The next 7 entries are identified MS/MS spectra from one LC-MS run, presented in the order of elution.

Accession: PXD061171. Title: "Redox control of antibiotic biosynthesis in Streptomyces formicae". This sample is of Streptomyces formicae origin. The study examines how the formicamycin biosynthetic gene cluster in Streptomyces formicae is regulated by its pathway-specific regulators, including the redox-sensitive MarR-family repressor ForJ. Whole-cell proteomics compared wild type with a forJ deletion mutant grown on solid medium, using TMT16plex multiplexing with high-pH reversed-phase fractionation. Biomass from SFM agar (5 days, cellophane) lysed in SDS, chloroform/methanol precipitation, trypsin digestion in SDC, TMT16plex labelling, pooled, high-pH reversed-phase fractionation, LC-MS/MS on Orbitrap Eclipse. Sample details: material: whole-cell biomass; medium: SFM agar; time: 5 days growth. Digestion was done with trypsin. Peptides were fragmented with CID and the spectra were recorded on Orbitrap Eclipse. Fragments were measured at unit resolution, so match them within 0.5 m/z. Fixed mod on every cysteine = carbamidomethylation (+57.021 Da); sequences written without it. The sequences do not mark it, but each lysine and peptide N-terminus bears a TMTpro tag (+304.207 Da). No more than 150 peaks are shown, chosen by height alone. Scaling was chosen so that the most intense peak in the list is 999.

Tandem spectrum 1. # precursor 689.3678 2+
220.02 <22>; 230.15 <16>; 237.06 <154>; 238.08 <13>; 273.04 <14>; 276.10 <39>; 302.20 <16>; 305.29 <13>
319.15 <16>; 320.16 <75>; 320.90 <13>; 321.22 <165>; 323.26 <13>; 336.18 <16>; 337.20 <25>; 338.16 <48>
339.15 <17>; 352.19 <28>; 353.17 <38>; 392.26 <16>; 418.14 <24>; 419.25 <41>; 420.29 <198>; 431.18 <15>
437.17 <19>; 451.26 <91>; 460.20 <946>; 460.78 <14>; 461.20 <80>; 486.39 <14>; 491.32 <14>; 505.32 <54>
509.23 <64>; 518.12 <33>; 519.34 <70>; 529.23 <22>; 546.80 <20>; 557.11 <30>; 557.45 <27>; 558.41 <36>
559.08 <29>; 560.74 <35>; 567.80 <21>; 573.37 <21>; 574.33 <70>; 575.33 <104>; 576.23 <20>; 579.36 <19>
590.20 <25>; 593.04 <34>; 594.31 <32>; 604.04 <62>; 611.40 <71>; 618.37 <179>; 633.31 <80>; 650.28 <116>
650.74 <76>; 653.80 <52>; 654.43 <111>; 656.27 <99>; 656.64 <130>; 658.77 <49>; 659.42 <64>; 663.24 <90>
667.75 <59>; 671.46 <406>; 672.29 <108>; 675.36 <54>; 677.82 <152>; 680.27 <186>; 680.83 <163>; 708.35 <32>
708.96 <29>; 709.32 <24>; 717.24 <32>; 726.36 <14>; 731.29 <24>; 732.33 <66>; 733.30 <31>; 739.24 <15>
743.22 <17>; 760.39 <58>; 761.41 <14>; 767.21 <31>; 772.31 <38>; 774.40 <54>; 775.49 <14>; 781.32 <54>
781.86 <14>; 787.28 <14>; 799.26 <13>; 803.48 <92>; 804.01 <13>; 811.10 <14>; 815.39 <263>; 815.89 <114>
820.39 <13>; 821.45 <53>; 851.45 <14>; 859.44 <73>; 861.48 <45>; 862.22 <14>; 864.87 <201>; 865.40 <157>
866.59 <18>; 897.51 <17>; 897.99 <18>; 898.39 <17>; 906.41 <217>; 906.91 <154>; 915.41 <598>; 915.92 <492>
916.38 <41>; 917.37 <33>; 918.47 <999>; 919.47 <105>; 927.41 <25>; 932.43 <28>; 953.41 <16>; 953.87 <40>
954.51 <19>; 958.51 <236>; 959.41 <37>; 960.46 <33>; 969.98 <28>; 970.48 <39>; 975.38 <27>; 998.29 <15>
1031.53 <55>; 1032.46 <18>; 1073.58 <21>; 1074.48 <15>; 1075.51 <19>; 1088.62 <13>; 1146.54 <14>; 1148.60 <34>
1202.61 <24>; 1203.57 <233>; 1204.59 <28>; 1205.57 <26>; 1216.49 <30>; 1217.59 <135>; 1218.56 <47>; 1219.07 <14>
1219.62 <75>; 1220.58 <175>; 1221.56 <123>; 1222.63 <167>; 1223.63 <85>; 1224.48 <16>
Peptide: DVVGQDGLDR - 0.99
Precursor neutral mass: 1376.721 Da; Stretches of unproven order: G7-D9
Marked peaks:
* 420.29 = b1
* 460.20 = y4
* 519.34 = b2
* 575.33 = y5
* 576.23 = y5 iso1
* 618.37 = b3
* 675.36 = b4
* 680.27 = precursor-H2O++
* 760.39 = y7
* 761.41 = y7 iso1
* 803.48 = b5
* 859.44 = y8
* 918.47 = b6
* 919.47 = b6 iso1
* 958.51 = y9
* 959.41 = y9 iso1
* 1203.57 = b9
* 1204.59 = b9 iso1

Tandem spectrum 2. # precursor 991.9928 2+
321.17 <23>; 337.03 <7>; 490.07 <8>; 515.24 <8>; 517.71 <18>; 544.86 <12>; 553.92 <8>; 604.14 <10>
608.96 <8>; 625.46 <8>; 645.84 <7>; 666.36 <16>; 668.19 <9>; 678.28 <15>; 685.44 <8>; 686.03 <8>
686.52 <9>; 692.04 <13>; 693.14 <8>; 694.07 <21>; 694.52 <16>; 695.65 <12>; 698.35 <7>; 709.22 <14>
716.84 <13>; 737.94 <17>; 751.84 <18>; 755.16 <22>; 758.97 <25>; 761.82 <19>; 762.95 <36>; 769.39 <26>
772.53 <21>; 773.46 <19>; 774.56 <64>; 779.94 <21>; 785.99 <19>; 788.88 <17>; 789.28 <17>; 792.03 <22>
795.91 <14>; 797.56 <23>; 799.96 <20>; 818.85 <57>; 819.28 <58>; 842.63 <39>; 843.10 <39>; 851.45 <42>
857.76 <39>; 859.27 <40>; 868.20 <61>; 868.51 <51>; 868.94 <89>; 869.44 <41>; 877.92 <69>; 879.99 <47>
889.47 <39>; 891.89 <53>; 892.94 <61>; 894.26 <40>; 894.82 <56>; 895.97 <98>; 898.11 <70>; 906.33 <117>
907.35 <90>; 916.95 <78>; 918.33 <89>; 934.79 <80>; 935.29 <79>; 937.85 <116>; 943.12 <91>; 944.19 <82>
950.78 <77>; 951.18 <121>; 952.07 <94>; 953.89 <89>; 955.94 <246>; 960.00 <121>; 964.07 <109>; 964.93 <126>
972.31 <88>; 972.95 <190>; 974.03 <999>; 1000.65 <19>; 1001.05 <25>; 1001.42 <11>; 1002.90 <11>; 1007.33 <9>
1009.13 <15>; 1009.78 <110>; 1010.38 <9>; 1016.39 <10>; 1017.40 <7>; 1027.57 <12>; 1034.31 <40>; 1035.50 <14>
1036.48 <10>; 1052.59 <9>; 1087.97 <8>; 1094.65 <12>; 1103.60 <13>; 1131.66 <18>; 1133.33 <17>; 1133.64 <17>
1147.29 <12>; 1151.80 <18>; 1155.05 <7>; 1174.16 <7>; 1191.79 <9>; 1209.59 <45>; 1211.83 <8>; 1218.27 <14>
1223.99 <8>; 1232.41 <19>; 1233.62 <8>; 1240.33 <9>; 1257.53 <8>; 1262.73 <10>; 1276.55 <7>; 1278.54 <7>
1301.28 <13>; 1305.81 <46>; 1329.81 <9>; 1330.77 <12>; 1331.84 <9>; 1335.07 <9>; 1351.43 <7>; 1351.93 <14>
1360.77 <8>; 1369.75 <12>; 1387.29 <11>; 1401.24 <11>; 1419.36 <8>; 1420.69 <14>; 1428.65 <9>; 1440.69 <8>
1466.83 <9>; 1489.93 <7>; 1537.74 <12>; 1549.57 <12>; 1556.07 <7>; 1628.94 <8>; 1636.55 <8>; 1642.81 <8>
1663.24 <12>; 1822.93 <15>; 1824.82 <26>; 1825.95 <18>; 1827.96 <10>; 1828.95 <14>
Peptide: EEDTTTIDAVSGLGDR - 0.90
Organism: Streptomyces formicae; Precursor neutral mass: 1981.971 Da; Stretches of unproven order: E1-D3, T4-I7, A9-R16
Marked peaks:
* 774.56 = y8
* 889.47 = y9
* 1209.59 = b8
* 1305.81 = y13

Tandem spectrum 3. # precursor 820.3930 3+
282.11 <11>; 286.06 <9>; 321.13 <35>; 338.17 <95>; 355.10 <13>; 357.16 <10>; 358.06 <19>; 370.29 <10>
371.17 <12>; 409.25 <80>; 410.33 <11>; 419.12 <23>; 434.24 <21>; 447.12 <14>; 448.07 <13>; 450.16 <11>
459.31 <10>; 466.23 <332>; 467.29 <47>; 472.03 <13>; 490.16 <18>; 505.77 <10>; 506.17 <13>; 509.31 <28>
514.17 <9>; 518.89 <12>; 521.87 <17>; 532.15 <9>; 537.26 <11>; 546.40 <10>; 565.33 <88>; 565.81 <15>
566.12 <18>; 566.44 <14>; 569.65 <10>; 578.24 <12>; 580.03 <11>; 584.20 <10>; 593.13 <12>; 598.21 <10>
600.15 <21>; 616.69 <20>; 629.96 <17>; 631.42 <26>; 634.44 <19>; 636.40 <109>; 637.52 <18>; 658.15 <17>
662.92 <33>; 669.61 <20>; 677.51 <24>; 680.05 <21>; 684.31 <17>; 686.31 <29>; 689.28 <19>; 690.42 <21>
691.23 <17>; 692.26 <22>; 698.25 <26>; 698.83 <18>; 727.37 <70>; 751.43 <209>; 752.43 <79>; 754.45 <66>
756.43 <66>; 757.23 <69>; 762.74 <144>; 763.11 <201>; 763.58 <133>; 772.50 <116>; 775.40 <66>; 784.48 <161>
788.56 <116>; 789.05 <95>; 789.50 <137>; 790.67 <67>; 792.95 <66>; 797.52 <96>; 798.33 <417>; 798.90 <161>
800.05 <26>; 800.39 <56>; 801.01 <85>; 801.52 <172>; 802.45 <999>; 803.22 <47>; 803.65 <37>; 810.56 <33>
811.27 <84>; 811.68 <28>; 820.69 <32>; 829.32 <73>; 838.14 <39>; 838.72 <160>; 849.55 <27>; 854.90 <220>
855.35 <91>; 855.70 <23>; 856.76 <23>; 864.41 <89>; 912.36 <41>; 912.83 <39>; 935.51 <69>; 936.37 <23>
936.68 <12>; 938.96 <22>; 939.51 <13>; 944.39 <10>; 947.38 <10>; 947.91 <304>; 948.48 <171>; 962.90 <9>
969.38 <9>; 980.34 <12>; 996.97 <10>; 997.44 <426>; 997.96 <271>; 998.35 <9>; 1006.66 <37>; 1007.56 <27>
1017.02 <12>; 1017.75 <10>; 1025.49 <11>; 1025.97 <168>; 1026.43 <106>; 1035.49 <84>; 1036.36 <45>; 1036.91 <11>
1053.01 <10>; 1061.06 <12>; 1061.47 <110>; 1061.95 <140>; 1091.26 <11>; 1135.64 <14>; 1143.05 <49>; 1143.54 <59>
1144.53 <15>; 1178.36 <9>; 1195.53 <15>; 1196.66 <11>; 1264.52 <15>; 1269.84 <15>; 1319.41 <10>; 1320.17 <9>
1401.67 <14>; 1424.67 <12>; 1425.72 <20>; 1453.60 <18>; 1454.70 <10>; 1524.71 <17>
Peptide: EAGASESVCEEAALDAVGAYR - 0.90
Organism: Streptomyces formicae; Precursor neutral mass: 2458.157 Da; Stretches of unproven order: A2-E6, S7-V8, C9-E10
Marked peaks:
* 338.17 = y2
* 409.25 = y3
* 410.33 = y3 iso1
* 434.24 = b1
* 466.23 = y4
* 467.29 = y4 iso1
* 565.33 = y5
* 636.40 = y6
* 637.52 = y6 iso1
* 662.92 = b10++
* 727.37 = b11++
* 751.43 = y7
* 752.43 = y7 iso1
* 763.11 = b12++
* 789.50 = b13-H2O++
* 798.33 = b13++
* 849.55 = b6
* 854.90 = b14++
* 864.41 = y8
* 935.51 = y9
* 947.91 = b16++
* 997.44 = b17++
* 1006.66 = y10
* 1007.56 = y10 iso1
* 1025.97 = b18++
* 1035.49 = b8
* 1036.36 = b8 iso1
* 1061.95 = b19++
* 1143.05 = b20++

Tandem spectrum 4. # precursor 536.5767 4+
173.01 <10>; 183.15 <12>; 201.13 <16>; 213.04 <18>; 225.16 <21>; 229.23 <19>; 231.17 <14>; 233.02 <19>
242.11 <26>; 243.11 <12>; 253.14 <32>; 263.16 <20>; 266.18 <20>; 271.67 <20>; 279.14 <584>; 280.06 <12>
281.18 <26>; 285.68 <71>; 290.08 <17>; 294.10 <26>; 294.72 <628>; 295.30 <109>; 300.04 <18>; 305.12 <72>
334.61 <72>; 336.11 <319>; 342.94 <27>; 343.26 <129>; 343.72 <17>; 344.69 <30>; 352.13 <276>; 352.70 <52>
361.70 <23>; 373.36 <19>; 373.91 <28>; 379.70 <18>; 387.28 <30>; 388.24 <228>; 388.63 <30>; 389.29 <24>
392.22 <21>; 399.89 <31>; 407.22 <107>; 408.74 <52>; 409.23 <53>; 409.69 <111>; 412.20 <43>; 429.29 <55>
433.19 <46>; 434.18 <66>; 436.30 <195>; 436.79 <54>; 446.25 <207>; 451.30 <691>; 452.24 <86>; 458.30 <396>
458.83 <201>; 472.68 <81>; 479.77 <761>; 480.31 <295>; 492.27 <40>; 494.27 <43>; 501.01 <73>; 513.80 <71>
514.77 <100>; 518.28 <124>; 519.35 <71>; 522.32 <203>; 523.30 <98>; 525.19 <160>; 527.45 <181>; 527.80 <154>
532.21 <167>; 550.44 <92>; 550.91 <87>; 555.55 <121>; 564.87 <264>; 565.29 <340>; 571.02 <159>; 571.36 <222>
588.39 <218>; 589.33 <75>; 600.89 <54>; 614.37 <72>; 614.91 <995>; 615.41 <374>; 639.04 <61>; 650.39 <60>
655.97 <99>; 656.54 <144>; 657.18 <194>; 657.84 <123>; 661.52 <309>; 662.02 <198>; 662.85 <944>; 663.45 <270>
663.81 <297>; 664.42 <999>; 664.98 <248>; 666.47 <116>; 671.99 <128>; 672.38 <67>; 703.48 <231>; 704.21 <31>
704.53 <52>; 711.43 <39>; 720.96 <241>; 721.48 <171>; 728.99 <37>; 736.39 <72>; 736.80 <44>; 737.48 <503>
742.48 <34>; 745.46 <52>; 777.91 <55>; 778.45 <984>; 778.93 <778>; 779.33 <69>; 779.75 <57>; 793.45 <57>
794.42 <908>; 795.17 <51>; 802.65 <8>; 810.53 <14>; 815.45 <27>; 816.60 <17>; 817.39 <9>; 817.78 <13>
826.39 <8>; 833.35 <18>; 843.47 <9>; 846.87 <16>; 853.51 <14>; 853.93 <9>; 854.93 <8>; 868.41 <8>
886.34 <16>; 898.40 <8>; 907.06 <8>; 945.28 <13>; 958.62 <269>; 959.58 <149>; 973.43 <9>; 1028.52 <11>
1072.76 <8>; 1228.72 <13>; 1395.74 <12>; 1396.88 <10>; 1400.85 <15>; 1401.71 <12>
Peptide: RQVLNLAEVIDHK - 0.98
Organism: Streptomyces formicae; Precursor neutral mass: 2142.278 Da; Stretches of unproven order: R1-Q2, N5-L6, E8-V9
Marked peaks:
* 294.72 = y2++
* 295.30 = b2++
* 344.69 = b3++
* 352.13 = y3++
* 451.30 = y1
* 452.24 = y1 iso1
* 458.30 = b5++ or y5++
* 514.77 = b6++
* 532.21 = precursor-H2O++++
* 550.44 = b7++
* 565.29 = b12+++
* 571.36 = b2-H2O or y2-NH3
* 588.39 = y2
* 614.91 = y8++ or b8++
* 664.42 = b9++
* 671.99 = y9++
* 703.48 = y3
* 720.96 = b10++
* 777.91 = y11++
* 778.93 = b11++

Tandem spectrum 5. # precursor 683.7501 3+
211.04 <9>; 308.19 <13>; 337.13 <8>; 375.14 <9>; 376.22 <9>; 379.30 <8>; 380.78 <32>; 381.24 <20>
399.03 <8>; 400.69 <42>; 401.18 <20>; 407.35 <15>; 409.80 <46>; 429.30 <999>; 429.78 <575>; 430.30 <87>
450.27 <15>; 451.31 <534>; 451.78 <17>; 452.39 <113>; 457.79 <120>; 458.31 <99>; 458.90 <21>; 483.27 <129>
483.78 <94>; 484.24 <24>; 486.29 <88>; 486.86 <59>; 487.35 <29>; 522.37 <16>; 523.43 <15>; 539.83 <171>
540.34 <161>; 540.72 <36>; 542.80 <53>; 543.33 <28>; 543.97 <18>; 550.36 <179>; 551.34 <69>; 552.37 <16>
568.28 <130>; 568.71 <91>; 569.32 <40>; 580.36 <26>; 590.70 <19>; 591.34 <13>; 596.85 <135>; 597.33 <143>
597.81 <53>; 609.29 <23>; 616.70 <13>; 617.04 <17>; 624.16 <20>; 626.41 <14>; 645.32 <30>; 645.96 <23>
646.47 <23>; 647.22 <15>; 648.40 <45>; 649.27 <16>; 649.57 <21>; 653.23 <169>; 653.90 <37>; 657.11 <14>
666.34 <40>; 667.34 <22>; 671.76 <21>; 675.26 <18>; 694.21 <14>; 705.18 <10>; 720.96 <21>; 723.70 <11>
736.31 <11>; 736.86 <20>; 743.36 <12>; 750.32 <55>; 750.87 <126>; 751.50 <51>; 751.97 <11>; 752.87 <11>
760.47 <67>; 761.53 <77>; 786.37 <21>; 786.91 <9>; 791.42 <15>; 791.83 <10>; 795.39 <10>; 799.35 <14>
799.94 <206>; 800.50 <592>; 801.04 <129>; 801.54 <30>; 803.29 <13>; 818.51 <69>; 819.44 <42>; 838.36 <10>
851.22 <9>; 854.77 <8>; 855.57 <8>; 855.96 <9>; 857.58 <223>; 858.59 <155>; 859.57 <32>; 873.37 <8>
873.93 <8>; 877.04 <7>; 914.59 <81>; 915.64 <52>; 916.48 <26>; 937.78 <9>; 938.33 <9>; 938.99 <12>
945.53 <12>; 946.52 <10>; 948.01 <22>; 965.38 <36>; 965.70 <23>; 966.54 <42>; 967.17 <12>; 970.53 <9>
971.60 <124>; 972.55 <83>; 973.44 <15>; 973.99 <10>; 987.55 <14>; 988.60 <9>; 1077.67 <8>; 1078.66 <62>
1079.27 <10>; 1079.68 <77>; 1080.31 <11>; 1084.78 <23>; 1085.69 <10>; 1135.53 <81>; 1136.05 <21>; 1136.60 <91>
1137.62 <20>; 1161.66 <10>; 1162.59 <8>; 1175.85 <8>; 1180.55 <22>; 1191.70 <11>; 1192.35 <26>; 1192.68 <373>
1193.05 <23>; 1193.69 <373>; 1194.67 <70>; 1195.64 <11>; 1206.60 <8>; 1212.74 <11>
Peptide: NQGTIFLGGPPLVK - 0.99
Precursor neutral mass: 2048.228 Da; Stretches of unproven order: N1-I5, P11-L12
Marked peaks:
* 380.78 = y4++
* 429.30 = y5++
* 451.31 = y1
* 457.79 = y6++
* 483.27 = b6++
* 486.29 = y7++
* 539.83 = b7++
* 542.80 = y8++
* 550.36 = y2
* 551.34 = y2 iso1
* 568.28 = b8++
* 597.33 = b9++
* 750.87 = b12++
* 760.47 = y4
* 799.94 = b13++
* 818.51 = b5
* 819.44 = b5 iso1
* 857.58 = y5
* 858.59 = y5 iso1
* 914.59 = y6
* 915.64 = y6 iso1
* 971.60 = y7
* 972.55 = y7 iso1
* 1078.66 = b7
* 1084.78 = y8
* 1085.69 = y8 iso1
* 1135.53 = b8
* 1192.68 = b9

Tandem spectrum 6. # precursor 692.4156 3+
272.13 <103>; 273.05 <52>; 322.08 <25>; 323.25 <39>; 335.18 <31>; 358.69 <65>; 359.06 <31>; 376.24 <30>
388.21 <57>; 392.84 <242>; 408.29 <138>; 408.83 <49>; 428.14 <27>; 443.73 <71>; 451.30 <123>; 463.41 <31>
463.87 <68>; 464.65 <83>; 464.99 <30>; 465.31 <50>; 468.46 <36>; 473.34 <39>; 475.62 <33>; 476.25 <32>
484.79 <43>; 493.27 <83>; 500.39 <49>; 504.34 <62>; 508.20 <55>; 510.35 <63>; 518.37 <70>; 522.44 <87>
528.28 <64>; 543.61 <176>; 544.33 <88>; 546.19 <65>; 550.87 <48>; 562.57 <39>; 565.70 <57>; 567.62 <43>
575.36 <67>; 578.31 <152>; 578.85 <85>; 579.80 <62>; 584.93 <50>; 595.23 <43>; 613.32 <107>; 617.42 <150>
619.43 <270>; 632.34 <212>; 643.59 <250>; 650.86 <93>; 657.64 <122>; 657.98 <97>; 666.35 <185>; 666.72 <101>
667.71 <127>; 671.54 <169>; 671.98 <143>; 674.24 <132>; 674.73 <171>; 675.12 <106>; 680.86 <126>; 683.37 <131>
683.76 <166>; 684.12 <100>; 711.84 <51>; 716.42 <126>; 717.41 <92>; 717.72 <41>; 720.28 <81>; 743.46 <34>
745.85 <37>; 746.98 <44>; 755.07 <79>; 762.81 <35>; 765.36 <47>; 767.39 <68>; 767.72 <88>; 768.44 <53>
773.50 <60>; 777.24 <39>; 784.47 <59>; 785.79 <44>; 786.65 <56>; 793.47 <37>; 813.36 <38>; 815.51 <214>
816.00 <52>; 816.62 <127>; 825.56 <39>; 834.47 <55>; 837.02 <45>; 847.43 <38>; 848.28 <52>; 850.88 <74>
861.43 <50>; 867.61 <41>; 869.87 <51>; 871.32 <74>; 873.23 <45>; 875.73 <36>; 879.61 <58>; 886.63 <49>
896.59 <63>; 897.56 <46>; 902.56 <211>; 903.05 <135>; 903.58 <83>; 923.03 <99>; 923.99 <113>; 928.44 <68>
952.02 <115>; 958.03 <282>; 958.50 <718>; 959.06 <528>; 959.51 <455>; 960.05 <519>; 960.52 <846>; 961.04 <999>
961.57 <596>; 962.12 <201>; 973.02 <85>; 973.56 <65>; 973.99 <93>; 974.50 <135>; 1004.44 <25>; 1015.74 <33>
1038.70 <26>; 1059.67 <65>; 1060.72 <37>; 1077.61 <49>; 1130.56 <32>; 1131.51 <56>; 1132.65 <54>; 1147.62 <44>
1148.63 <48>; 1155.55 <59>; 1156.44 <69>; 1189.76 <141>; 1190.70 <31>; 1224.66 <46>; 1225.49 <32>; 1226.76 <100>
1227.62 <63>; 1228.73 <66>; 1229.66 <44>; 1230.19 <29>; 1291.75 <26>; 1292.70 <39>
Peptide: AQLVVIAYESGLVRPR - 0.90
Precursor neutral mass: 2074.225 Da; Stretches of unproven order: A7-E9, S10-R14, P15-R16
Marked peaks:
* 272.13 = y2
* 376.24 = b1
* 392.84 = y7++
* 504.34 = b2
* 617.42 = b3
* 680.86 = y12++ or b10-H2O++
* 716.42 = b4
* 784.47 = y7
* 815.51 = b5
* 902.56 = b14++
* 1147.62 = y10
* 1291.75 = b9

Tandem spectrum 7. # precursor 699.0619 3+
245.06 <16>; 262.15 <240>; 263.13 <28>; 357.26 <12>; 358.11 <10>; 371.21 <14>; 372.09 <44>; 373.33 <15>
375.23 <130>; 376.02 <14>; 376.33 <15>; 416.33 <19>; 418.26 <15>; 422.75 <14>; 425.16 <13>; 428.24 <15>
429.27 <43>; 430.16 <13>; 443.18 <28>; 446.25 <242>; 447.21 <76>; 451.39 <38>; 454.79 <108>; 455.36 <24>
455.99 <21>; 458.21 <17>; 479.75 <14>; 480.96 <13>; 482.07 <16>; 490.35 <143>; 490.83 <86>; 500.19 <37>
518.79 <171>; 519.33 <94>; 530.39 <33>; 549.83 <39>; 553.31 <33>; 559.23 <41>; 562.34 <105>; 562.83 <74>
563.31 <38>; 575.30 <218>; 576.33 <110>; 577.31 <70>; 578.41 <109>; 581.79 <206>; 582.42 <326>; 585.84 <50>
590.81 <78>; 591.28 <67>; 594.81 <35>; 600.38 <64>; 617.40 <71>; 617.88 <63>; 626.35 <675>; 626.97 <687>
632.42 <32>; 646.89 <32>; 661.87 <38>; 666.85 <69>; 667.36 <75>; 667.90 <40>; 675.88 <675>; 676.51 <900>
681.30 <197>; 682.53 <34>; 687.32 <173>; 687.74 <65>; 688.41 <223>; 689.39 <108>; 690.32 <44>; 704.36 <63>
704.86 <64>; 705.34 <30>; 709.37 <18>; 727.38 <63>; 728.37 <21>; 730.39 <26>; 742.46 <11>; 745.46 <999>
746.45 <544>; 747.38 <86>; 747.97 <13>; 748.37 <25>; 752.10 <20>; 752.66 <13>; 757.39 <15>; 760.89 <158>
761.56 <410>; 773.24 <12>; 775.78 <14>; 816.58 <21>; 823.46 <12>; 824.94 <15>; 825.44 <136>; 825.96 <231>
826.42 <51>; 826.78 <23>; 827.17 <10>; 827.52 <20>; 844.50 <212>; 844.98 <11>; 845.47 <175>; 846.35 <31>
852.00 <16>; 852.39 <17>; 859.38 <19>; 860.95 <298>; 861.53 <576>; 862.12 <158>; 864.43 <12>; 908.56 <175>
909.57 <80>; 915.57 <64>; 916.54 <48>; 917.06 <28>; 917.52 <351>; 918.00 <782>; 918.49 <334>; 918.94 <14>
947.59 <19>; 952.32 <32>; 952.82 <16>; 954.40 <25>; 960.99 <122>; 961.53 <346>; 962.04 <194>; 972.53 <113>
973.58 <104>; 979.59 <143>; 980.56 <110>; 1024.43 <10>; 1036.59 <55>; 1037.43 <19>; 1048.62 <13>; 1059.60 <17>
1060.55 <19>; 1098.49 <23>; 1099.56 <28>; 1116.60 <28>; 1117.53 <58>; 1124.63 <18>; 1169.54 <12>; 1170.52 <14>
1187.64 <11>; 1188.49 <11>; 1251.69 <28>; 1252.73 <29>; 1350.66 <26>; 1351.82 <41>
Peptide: VLDLYAGSGAVGLEALSR - 0.99
Organism: Streptomyces formicae; Precursor neutral mass: 2094.164 Da; Stretches of unproven order: V1-D3, L4-Y5, V11-G12
Marked peaks:
* 262.15 = y2
* 375.23 = y3
* 429.27 = y4-NH3
* 430.16 = y4-NH3 iso1
* 446.25 = y4
* 447.21 = y4 iso1
* 454.79 = b5++
* 490.35 = b6++
* 518.79 = b7++
* 530.39 = y11++
* 562.34 = b8++
* 575.30 = y5
* 576.33 = y5 iso1
* 581.79 = b9-H2O++
* 590.81 = b9++
* 626.35 = b10++
* 632.42 = b3
* 675.88 = y14++ or b11++
* 688.41 = y6
* 689.39 = y6 iso1
* 704.36 = b12++
* 745.46 = y7 or b4
* 760.89 = b13++
* 825.44 = b14++
* 844.50 = y8
* 860.95 = b15++
* 908.56 = b5
* 909.57 = b5 iso1
* 915.57 = y9
* 916.54 = y9 iso1
* 918.00 = b16++
* 960.99 = b17++
* 972.53 = y10
* 979.59 = b6
* 980.56 = b6 iso1
* 1036.59 = b7
* 1037.43 = b7 iso1
* 1116.60 = y12
* 1251.69 = b10